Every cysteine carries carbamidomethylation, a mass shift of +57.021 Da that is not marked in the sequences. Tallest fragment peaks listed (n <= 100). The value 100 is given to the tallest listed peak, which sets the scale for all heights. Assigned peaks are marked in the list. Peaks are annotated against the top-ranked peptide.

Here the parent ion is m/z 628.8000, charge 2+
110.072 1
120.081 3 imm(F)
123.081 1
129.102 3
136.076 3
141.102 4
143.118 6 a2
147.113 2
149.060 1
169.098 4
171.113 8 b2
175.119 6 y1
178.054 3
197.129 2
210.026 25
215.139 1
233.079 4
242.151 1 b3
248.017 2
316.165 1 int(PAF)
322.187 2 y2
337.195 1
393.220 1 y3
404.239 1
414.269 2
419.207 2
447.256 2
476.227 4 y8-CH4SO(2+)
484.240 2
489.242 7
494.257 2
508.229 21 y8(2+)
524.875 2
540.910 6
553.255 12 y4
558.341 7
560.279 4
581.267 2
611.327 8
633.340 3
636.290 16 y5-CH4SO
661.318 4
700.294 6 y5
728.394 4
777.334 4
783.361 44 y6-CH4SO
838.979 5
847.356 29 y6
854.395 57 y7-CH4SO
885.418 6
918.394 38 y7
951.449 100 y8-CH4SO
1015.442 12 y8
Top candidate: GIAPAFM[+15.9949]CAFR
How sure: 99%
Also possible: none in contention
PTMs: oxidation on M7
Monoisotopic mass: 1255.5842 Da
Precursor error: +1.0 ppm
Residues whose order the peaks leave open: G1-I2

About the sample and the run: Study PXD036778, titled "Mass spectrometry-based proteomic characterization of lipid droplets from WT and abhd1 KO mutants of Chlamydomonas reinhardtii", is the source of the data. In terms of species, the sample is from Chlamydomonas reinhardtii. The sample: material: isolated lipid droplets; treatment: nitrogen starvation; genotype: abhd1-2 knockout. The proteins had been digested by trypsin. Instrument of acquisition: Q Exactive HF.